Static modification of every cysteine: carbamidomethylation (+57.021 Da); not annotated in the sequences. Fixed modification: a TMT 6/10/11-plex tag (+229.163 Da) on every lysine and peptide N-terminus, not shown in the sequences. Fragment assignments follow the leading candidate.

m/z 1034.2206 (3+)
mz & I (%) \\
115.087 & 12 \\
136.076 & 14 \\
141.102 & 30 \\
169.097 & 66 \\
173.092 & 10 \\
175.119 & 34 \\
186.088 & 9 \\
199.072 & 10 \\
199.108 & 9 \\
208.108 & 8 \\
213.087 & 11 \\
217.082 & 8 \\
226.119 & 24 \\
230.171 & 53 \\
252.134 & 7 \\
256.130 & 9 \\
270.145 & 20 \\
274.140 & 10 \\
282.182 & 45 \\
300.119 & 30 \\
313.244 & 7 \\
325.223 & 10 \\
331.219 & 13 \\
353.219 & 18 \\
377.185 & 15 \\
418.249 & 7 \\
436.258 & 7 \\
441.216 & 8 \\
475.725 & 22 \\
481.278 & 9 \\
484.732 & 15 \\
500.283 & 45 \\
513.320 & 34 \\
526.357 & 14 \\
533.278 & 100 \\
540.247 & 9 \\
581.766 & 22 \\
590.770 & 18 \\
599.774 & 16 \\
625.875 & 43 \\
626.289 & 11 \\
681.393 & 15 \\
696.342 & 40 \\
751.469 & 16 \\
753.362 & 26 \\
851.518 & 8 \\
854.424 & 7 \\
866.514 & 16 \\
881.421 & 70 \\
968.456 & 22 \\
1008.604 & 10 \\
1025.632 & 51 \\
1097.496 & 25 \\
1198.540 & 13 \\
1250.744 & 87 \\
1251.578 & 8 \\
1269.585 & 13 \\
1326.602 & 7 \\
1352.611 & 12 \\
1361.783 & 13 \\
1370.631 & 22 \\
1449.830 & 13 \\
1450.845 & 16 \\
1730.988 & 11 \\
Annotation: 175.119: y1, 500.283: y4, 1025.632: y7, 513.320: y7++, 1250.744: y9, 625.875: y9++, 1449.830: y11, 331.219: b1, 418.249: b2, 533.278: b3, 696.342: b4, 753.362: b5, 881.421: b6, 968.456: b7, 1097.496: b8, 1198.540: b9, 1269.585: b10, 1370.631: b11, 1008.604: y7-NH3, 1361.783: y10-NH3, 681.393: y10-NH3++, 1251.578: b10-H2O, 1352.611: b11-H2O, 141.102: int. PA-CO, 169.097: int. PA, 173.092: int. TA, 186.088: int. GQ, 199.072: int. SE-H2O, 199.108: int. TP, 217.082: int. SE, 226.119: int. QP, 252.134: int. ATP-H2O, 256.130: int. TAT-H2O, 270.145: int. ATP, 274.140: int. TAT, 282.182: int. PAL, 353.219: int. PALA, 481.278: int. PALAQ, 526.357: int. PAK, 751.469: int. PQPAK, 851.518: int. PAKPVE, 136.076: Imm-Y, 230.171: whole tag, 1450.845: y11 isotope
Best candidate: TSDYGQSETATPALAQPQPAKPVER
Certainty: confident
PTMs: only the fixed ones
Formula: C129[13C]8H220N34[15N]2O45
Calculated monoisotopic mass: 3099.6242 Da
Mass error: +5.1 ppm
Explained intensity: 81%
Backbone bonds with an ion: 16 of 24

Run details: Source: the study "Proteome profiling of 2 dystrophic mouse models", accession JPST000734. The sample analysed here came from Mus musculus. Sample conditions: strain: C57BL/6 background; material: tibialis anterior muscle; health: mixed: healthy and Duchenne muscular dystrophy models; time: 80 weeks of age; multiplexed genotypes: wild type, mdx, mdx52 (3 mice each); fraction: IEF fraction 62. The peptides result from digestion with trypsin. These are HCD spectra acquired on Q Exactive.